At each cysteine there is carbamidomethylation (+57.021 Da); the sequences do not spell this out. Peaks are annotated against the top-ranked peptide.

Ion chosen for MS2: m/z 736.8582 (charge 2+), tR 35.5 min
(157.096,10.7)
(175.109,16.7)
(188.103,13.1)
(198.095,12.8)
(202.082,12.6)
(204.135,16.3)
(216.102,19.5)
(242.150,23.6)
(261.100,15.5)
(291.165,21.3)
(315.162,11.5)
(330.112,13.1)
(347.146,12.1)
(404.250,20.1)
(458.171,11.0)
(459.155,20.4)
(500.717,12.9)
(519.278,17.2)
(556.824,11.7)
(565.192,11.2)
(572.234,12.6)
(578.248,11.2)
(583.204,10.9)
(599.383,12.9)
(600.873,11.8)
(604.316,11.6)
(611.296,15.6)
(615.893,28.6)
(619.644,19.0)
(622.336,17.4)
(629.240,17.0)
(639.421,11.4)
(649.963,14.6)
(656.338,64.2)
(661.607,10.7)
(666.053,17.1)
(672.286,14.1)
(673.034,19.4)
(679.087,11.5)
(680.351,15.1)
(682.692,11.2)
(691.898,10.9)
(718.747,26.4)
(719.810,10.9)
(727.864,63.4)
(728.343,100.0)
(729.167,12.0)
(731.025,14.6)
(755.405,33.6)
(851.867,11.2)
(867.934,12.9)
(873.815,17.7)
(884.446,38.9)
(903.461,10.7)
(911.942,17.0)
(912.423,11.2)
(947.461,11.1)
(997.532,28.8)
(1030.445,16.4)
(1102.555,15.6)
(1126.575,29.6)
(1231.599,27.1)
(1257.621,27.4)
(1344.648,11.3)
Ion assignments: 188.103 = a2, 204.135 = y2, 216.102 = b2, 291.165 = y3, 330.112 = b3-NH3, 404.250 = y4, 458.171 = b4-H2O, 459.155 = b4-NH3, 519.278 = y5, 572.234 = b5-NH3, 656.338 = y6, 728.343 = prec-NH3²⁺, 755.405 = y7, 884.446 = y8, 997.532 = y9, 1126.575 = y10, 1257.621 = y11, 1344.648 = y12
Suggested sequence: QSMELEVHDLSGK
Posterior probability: 0.99
Theoretical neutral mass: 1471.6977 Da | Share of listed intensity explained: 41% | Bond coverage: 11 of 12 | From protein: SGS domain-containing protein (TGME49_305820, A0A125YLY5) | Protein's organism: Toxoplasma gondii | Measured neutral mass: 1471.702 Da

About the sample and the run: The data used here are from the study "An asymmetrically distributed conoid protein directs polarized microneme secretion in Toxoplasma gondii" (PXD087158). Sample origin: Toxoplasma gondii ME49. Conditions of this sample: extract: streptavidin enrichment of biotinylated proteins, in-gel tryptic digest. Cleaved with trypsin.